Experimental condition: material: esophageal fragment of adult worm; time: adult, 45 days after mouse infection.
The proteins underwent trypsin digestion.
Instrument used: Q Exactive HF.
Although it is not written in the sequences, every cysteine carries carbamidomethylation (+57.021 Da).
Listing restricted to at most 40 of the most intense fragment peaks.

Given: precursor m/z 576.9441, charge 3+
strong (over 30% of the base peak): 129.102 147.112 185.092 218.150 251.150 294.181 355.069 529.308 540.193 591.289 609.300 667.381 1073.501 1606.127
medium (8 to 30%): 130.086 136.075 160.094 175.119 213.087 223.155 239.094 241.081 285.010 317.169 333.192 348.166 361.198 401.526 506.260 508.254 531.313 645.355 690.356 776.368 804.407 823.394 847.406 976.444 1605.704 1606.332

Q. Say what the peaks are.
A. y1 +K (147.112); y2 +A (218.150); y5 +AEI (531.313); y6 +N (645.355); b2 +HL (251.150); b4 +QE (508.254); b5 +T (609.300); b7 +VD (823.394); y1-H2O (129.102); y1-NH3 (130.086); b3-H2O (361.198); b5-H2O (591.289); b6-H2O (690.356); a2 (223.155)

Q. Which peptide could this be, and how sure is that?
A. HLQETVDNM(+15.99)NAEIAK
Estimated probability: 0.99

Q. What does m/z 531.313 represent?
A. The ion y5 accounts for m/z 531.313: the last 5 residues (AEIAK), charge 1+.

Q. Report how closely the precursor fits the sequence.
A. Referenced to the computed m/z of 576.9456, the error is -2.5 ppm.